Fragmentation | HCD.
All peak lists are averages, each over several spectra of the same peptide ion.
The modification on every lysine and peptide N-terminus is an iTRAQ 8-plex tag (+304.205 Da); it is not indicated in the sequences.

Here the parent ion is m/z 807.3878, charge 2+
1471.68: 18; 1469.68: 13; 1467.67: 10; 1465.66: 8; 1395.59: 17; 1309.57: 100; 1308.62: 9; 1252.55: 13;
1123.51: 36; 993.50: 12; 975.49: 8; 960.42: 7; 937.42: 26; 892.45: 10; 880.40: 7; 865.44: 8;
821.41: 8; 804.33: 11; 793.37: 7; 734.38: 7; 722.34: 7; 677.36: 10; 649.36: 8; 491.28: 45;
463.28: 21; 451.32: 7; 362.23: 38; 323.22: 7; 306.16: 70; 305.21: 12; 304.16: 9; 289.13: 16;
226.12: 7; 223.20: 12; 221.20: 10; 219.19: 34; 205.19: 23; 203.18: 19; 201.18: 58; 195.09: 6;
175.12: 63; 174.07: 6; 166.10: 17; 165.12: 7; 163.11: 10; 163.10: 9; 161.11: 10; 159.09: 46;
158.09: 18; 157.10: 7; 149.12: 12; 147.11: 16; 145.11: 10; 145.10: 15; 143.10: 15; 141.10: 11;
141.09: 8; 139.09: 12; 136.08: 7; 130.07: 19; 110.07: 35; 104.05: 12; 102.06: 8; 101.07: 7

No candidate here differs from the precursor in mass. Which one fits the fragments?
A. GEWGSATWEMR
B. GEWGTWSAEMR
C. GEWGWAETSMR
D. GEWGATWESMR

A fits best. Matches (b and y ions) = 16 for A, 11 for B, 11 for C and 11 for D.

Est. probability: 99%
Peak assignments: imm E 102.06, imm M 104.05, y1-NH3 158.09, imm W 159.09, y1 175.12, y2-NH3 289.13, cleaved tag 305.21, y2 306.16, b1 362.23, a2 463.28, b2 491.28, a3 649.36, b3 677.36, y5 722.34, b4 734.38, y6 793.37, b5 821.41, y7 880.40, b6 892.45, y8 937.42, b7-H2O 975.49, b7 993.50, y9 1123.51, y10 1252.55, b9 1308.62